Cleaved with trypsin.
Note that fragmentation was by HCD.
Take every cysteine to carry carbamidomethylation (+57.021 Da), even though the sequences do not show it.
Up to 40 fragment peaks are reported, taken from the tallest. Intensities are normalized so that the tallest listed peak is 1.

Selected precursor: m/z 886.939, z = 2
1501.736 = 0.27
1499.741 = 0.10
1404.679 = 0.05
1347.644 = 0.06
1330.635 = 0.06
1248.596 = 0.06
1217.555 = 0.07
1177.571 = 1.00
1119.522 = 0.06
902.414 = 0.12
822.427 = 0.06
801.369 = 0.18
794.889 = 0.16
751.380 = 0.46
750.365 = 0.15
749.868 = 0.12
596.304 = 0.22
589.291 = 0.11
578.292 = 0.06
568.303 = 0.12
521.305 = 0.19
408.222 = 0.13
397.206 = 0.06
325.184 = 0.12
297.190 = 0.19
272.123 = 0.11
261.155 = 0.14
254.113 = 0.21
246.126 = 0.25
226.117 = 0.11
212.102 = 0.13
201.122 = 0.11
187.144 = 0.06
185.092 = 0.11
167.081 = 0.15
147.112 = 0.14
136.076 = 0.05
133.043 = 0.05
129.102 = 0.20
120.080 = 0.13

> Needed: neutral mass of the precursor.
1771.863 Da, i.e. (m/z − 1.00728) × 2.

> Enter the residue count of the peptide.
Residues: 17.

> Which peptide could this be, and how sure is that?
PSSPGGLPEEDSVLFNK (prob. 99%)

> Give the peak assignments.
120.080 -> immonium F; 129.102 -> y1-H2O; 147.112 -> y1; 167.081 -> b2-H2O; 185.092 -> b2; 212.102 -> int(PGG); 254.113 -> b3-H2O; 261.155 -> y2; 272.123 -> b3; 325.184 -> int(PGGL); 397.206 -> int(GLPE); 408.222 -> y3; 521.305 -> y4; 568.303 -> a7; 578.292 -> b7-H2O; 589.291 -> y10++; 596.304 -> b7; 751.380 -> y14++; 794.889 -> y15++; 822.427 -> y7; 1177.571 -> y10; 1330.635 -> y12-NH3; 1347.644 -> b14-H2O; 1404.679 -> y13; 1501.736 -> y14

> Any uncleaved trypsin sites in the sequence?
The peptide contains none.

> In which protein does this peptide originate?
Rab GTPase-activating protein 1-like (RABGAP1L, Q5R372), residues 117 to 133.

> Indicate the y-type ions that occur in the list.
y1, y2, y3, y4, y7, y10, y13, y14 and y15.